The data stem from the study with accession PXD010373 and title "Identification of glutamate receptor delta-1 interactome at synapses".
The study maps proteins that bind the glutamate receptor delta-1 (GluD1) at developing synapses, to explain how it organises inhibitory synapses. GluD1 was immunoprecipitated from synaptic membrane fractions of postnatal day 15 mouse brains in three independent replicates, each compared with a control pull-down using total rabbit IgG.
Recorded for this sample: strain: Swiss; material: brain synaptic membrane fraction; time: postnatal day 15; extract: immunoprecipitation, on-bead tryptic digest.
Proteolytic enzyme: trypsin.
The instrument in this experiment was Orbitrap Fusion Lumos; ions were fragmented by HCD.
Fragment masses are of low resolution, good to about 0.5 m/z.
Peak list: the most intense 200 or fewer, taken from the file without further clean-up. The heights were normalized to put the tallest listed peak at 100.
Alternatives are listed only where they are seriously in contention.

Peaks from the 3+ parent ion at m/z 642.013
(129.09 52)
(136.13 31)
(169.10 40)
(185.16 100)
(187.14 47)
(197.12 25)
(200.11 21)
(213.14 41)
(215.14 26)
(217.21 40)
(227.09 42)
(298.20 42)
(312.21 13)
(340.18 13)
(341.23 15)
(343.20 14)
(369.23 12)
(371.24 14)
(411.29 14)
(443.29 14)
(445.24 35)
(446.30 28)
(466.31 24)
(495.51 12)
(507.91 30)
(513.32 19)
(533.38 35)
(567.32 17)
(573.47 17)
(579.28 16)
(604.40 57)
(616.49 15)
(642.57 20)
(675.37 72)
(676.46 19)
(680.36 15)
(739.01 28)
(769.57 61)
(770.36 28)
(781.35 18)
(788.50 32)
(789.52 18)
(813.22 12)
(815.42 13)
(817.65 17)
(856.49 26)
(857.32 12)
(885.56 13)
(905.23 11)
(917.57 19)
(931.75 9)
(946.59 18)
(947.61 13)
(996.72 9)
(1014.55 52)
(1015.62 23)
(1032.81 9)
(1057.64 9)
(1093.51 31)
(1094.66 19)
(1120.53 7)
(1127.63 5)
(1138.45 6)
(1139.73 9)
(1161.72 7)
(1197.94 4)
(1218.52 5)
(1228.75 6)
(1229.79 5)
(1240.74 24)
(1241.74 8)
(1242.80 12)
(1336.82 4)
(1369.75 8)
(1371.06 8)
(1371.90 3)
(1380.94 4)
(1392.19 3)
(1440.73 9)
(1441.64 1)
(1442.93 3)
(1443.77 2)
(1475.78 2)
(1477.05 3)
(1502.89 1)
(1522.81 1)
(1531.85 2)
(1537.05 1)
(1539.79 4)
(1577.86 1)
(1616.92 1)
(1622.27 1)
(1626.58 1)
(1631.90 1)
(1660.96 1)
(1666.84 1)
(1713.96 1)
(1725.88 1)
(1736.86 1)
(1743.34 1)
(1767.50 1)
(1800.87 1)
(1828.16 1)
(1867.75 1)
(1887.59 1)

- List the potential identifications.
  * VLSSPAEFFELMKGQIK (0.99)

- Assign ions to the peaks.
  - 129.09: y1-H2O
- 185.16: a2
- 213.14: b2
- 369.23: b4-H2O
- 371.24: y3-NH3
- 445.24: y4
- 466.31: b5-H2O
- 513.32: y13^3+
- 573.47: y5
- 769.57: y13^2+
- 813.22: y14^2+
- 817.65: y7
- 856.49: y15^2+
- 946.59: y8
- 947.61: y8 13C
- 1093.51: y9
- 1094.66: y9 13C
- 1240.74: y10
- 1241.74: y10 13C
- 1369.75: y11
- 1440.73: y12
- 1441.64: y12 13C

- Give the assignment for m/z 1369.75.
  Peak at m/z 1369.75, assigned y11: the last 11 residues (EFFELMKGQIK), charge 1+.

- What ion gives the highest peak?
  The ion a2 gives the peak at m/z 185.16; it corresponds to the first 2 residues (VL), charge 1+, minus CO.

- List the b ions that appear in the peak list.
  b2.

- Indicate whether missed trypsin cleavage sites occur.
  After K13; 1 in total.